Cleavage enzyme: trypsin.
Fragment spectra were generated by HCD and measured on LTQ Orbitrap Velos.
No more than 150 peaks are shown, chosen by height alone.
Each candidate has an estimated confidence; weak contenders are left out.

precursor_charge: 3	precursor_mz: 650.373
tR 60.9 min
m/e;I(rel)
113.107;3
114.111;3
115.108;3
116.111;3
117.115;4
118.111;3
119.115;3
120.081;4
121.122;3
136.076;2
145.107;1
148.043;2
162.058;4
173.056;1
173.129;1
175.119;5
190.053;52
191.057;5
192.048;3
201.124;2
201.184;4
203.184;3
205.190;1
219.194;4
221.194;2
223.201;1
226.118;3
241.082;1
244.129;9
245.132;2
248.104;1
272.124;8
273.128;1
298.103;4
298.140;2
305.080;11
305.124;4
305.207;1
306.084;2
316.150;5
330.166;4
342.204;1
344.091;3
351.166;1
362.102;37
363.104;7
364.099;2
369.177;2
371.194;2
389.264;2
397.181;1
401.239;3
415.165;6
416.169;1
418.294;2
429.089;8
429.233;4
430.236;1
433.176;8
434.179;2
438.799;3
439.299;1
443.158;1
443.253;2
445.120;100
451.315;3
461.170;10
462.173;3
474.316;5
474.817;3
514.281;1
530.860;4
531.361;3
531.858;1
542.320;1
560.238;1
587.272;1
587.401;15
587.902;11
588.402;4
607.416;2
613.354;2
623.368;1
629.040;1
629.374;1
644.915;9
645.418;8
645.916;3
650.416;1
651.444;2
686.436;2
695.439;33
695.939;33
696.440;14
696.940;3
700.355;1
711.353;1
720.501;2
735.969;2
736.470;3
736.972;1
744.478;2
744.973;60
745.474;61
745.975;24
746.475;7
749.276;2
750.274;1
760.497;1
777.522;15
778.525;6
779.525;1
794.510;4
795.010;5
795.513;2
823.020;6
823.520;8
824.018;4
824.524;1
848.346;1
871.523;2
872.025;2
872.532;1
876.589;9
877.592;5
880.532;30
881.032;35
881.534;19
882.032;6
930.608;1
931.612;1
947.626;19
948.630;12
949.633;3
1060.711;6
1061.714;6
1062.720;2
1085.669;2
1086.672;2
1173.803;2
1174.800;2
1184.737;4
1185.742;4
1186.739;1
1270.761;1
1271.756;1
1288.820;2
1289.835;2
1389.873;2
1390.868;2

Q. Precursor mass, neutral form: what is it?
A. A neutral mass of 1948.097 Da follows from (m/z − 1.00728) × 3.

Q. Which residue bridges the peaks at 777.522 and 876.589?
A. The gap is 99.067, which matches valine (V), residue mass 99.068.

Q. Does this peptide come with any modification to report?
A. Yes. Reportable: acetylation on the N-terminus, oxidation on M1 and an iTRAQ 8-plex tag on K14.

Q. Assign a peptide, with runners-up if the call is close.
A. (ac)-M(ox)DGVVTDLIAVGLK(itraq8)R
Confidence: 0.99
Not ruled out: n/a

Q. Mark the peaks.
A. 175.119 y1; 607.416 y2; 720.501 y3; 777.522 y4; 389.264 y4^2; 876.589 y5; 438.799 y5^2; 947.626 y6; 474.316 y6^2; 1060.711 y7; 530.860 y7^2; 1173.803 y8; 587.401 y8^2; 1288.820 y9; 644.915 y9^2; 1389.873 y10; 695.439 y10^2; 744.973 y11^2; 794.510 y12^2; 823.020 y13^2; 880.532 y14^2; 190.053 b1; 305.080 b2; 362.102 b3; 461.170 b4; 560.238 b5; 760.497 y4-NH3; 930.608 y6-NH3; 686.436 y10-H2O^2; 735.969 y11-H2O^2; 871.523 y14-H2O^2; 241.082 b2-CH4SO; 298.103 b3-CH4SO; 344.091 b3-H2O; 443.158 b4-H2O; 162.058 a1; 433.176 a4; 629.040 precursor-CH4SO^3; 173.056 internal-DG; 173.129 internal-VT-CO; 201.124 internal-VT; 272.124 internal-DGV; 298.140 internal-VTD-H2O; 316.150 internal-VTD; 330.166 internal-TDL; 342.204 internal-DLI; 371.194 internal-DGVV; 429.233 internal-VTDL; 443.253 internal-TDLI; 305.207 intact tag; 113.107 tag reporter; 114.111 tag reporter; 115.108 tag reporter; 116.111 tag reporter; 117.115 tag reporter; 118.111 tag reporter; 119.115 tag reporter; 121.122 tag reporter; 191.057 b1 isotope; 273.128 internal-DGV isotope; 306.084 b2 isotope; 363.104 b3 isotope; 430.236 internal-VTDL isotope; 434.179 a4 isotope; 439.299 y5^2 isotope; 462.173 b4 isotope; 474.817 y6^2 isotope; 531.361 y7^2 isotope; 531.858 y7^2 2nd isotope; 587.902 y8^2 isotope; 588.402 y8^2 2nd isotope; 629.374 precursor-CH4SO^3 isotope; 645.418 y9^2 isotope; 645.916 y9^2 2nd isotope; 695.939 y10^2 isotope; 696.440 y10^2 2nd isotope; 696.940 y10^2 3rd isotope; 736.470 y11-H2O^2 isotope; 736.972 y11-H2O^2 2nd isotope; 745.474 y11^2 isotope; 745.975 y11^2 2nd isotope; 746.475 y11^2 3rd isotope; 778.525 y4 isotope; 779.525 y4 2nd isotope; 795.010 y12^2 isotope; 795.513 y12^2 2nd isotope; 823.520 y13^2 isotope; 824.018 y13^2 2nd isotope; 824.524 y13^2 3rd isotope; 872.025 y14-H2O^2 isotope; 872.532 y14-H2O^2 2nd isotope; 877.592 y5 isotope; 881.032 y14^2 isotope; 881.534 y14^2 2nd isotope; 882.032 y14^2 3rd isotope; 931.612 y6-NH3 isotope; 948.630 y6 isotope; 949.633 y6 2nd isotope; 1061.714 y7 isotope; 1062.720 y7 2nd isotope; 1174.800 y8 isotope; 1289.835 y9 isotope; 1390.868 y10 isotope

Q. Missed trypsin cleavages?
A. n = 1; after K14.

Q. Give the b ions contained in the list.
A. b1, b2, b3, b4 and b5.

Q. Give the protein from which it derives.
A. Polypyrimidine tract-binding protein 3 (Rod1, A6KDW5, Rattus norvegicus), residues 1 to 15.

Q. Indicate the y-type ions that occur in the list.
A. y1, y2, y3, y4, y5, y6, y7, y8, y9, y10, y11, y12, y13 and y14.